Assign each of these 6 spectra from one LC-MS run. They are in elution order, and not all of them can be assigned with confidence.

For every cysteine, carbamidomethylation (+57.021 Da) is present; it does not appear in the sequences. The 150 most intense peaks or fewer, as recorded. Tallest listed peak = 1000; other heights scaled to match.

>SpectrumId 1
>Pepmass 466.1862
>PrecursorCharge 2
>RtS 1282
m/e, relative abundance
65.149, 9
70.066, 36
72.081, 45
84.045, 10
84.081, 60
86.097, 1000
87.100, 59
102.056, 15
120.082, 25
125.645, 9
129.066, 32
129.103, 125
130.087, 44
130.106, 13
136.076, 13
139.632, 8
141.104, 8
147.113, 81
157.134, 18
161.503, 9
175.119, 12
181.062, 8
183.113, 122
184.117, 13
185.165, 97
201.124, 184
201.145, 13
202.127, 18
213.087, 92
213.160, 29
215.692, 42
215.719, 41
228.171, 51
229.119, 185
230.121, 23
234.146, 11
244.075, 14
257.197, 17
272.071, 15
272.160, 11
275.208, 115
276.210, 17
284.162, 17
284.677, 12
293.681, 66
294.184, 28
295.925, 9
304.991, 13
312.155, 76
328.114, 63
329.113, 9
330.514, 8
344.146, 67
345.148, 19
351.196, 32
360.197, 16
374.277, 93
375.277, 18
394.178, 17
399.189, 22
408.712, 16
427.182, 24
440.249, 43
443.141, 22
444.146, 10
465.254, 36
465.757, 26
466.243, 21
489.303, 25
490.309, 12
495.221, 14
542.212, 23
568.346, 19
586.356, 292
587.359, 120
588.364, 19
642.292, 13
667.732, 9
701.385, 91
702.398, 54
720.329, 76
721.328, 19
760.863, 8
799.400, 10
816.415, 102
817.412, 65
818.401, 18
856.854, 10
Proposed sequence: ECFTCSK
Match confidence: probable, 90%
Modifications: only the fixed ones
Precursor mass error: +0.3 ppm
Explained intensity: 10%
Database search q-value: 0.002
Order not shown by the fragments: E1-C2
Interpreted peaks:
84.05  imm(E-H2O)
84.08  imm(K-NH3)
102.06  a1
120.08  imm(F)
129.10  y1-H2O
130.09  y1-NH3
130.11  y1-H2O iso1
147.11  y1
234.15  y2
272.07  b2-H2O
394.18  y3
495.22  y4
642.29  y5

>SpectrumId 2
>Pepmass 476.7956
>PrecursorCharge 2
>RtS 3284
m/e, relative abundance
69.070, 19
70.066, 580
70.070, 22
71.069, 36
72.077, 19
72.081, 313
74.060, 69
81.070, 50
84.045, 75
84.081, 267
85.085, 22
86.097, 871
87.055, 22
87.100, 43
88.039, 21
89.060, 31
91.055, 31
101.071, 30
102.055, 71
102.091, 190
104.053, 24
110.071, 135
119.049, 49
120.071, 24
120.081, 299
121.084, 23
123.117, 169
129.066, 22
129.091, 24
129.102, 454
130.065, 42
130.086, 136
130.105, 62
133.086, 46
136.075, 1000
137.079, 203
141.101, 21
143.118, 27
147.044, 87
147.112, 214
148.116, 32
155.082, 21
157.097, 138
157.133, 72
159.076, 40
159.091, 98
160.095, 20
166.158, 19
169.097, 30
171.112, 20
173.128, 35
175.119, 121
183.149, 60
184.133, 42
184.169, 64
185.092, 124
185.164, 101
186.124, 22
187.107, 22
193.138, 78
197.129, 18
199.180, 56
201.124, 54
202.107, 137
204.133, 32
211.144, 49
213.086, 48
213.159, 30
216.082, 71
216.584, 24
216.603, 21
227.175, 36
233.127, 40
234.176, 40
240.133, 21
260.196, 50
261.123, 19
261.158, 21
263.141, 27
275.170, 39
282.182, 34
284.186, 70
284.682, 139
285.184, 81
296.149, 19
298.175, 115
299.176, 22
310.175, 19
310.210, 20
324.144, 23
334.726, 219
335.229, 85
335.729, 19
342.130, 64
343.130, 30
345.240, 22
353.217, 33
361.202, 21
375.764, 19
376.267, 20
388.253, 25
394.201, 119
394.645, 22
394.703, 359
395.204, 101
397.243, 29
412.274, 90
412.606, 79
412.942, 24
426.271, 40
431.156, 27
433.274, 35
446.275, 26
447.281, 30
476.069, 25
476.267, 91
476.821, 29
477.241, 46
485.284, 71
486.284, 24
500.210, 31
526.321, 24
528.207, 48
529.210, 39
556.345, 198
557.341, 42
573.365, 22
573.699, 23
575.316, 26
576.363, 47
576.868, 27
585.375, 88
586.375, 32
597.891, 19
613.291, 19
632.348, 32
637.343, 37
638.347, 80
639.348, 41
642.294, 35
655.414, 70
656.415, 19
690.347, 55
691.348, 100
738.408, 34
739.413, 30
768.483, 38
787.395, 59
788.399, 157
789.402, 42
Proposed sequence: SPIVPALAGK
Match confidence: probable, 95%
Modifications: none
Precursor mass error: +1.4 ppm
Explained intensity: 34%
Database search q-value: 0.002
Order not shown by the fragments: P5-A6
Interpreted peaks:
70.07  imm(P)
71.07  imm(P) iso1
72.08  imm(V)
84.08  imm(K-NH3)
85.09  imm(K-NH3) iso1
86.10  imm(L/I)
87.10  imm(L/I) iso1
129.10  y1-H2O
130.09  y1-NH3
130.11  y1-H2O iso1
147.11  y1
148.12  y1 iso1
157.10  a2
185.09  b2
186.12  y2-H2O
187.11  y2-NH3
204.13  y2
275.17  y3
282.18  internal PAL
298.18  b3
299.18  b3 iso1
310.21  internal PIV
353.22  internal PALA
388.25  y4
397.24  b4
433.27  y9^2
556.35  y6
655.41  y7
656.42  y7 iso1

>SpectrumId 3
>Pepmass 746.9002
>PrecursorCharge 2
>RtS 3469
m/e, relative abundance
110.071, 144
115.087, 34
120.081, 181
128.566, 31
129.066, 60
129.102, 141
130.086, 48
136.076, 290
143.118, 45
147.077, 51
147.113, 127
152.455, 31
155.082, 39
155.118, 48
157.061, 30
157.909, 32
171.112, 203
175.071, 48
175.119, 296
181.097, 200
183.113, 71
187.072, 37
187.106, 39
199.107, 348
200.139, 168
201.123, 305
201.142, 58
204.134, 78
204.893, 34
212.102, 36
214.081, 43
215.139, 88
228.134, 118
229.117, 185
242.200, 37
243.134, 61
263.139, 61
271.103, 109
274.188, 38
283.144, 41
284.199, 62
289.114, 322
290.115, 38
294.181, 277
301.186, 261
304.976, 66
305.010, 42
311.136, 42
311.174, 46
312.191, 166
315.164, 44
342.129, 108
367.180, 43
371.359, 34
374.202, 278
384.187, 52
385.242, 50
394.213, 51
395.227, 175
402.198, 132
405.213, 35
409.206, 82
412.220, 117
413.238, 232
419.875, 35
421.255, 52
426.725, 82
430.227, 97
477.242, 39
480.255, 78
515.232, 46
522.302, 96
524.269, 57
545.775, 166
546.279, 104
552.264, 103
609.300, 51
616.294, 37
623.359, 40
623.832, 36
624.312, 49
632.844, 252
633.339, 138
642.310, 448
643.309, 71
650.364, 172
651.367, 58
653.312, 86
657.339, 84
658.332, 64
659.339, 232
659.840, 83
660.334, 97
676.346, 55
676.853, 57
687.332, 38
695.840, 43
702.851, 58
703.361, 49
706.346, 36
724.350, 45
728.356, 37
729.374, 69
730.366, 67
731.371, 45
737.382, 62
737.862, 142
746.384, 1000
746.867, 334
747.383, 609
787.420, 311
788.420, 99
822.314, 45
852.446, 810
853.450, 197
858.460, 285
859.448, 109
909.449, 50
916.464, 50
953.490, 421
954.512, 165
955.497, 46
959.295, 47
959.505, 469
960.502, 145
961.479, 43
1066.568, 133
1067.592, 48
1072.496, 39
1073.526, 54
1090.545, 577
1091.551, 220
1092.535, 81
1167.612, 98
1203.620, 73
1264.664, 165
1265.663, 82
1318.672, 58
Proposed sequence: no reliable match

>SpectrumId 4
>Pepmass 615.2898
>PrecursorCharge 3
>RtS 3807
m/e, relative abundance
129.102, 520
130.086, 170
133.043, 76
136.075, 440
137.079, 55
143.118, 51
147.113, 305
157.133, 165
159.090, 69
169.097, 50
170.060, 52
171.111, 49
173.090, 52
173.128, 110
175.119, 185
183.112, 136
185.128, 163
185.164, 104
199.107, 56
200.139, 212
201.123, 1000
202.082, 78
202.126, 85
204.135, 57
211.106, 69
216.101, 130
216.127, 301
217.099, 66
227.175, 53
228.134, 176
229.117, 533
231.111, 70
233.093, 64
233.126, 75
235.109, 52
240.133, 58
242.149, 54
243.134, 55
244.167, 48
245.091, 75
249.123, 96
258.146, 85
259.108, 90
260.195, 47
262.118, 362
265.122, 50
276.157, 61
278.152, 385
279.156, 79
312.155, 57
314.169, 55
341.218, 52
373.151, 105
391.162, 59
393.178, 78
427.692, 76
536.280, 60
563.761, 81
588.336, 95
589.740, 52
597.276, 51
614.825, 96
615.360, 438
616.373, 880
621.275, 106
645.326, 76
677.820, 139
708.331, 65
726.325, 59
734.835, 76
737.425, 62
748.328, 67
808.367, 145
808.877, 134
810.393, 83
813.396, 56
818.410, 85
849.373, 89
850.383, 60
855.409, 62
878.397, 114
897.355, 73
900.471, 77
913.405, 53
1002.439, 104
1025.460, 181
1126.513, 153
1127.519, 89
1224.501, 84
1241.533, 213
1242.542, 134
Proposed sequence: unassigned

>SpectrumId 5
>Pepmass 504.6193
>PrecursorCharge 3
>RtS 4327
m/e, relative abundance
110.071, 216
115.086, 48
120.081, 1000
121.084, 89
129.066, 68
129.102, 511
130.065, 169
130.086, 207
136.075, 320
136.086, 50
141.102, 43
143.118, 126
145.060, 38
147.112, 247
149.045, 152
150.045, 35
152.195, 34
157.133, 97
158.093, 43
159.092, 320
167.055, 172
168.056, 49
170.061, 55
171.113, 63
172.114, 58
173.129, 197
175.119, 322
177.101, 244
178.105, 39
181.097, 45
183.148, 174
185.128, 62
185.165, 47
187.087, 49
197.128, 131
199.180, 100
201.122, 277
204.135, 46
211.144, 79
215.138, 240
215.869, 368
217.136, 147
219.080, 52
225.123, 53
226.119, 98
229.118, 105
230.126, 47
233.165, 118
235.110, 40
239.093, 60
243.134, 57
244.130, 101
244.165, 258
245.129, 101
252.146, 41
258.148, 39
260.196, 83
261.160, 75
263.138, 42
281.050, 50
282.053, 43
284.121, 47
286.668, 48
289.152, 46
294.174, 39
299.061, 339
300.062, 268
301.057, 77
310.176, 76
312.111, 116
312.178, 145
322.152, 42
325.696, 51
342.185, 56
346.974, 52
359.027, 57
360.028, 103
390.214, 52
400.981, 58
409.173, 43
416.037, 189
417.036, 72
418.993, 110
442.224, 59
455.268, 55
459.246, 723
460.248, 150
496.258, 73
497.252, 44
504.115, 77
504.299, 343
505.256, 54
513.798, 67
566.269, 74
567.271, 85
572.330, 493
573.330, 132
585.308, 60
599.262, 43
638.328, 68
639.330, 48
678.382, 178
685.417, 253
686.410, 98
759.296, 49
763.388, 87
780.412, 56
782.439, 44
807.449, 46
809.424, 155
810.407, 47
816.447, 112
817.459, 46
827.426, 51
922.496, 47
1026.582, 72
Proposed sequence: EIN[Deamidated]KPIMLIFHR
Match confidence: probable, 90%
Modifications: deamidation on N3
Precursor mass error: +2.0 ppm
Explained intensity: 34%
Order not shown by the fragments: E1-I2, N3-K4, P5-I6
Interpreted peaks:
110.07  imm(H)
120.08  imm(F)
121.08  imm(F) iso1
158.09  y1-NH3
175.12  y1
215.14  a2
225.12  b2-H2O
230.13  y3^2
243.13  b2
286.67  y4^2
312.18  y2
342.19  internal PIM
442.22  y3-NH3
455.27  internal PIML
459.25  y3
460.25  y3 iso1
513.80  y8^2
572.33  y4
573.33  y4 iso1
678.38  b6-H2O
685.42  y5
809.42  b7-H2O
810.41  b7-NH3
816.45  y6
827.43  b7
922.50  b8-H2O
1026.58  y8

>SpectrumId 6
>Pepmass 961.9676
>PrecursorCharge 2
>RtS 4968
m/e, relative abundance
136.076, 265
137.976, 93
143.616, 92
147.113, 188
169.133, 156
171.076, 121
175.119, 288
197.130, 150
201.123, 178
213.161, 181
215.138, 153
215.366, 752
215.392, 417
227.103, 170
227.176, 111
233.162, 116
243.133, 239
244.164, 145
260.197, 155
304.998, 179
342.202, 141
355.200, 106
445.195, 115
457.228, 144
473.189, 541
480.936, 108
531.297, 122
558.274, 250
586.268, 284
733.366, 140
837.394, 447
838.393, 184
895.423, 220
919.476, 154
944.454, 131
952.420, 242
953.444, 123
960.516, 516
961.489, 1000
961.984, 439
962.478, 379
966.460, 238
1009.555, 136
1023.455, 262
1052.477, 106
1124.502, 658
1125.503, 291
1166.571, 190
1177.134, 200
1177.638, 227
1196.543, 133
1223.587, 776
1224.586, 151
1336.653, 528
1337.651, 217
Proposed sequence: IEDDIIVTADGMELMTR with an M+1 precursor
Match confidence: confident, 99%
Modifications: none
Explained intensity: 45%
Order not shown by the fragments: I1-E2, G11-T16
Interpreted peaks:
175.12  y1
201.12  internal VT
213.16  internal IV
215.14  a2
227.18  internal II
243.13  b2
342.20  internal DII
445.20  a4
457.23  internal DDII
473.19  b4
558.27  a5
586.27  b5
837.39  y7
838.39  y7 iso1
952.42  y8
1023.46  y9
1124.50  y10
1125.50  y10 iso1
1223.59  y11
1224.59  y11 iso1
1336.65  y12
1337.65  y12 iso1

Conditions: Digestion protease: trypsin. Instrument used: Q Exactive HF-X. Fragmentation used: HCD.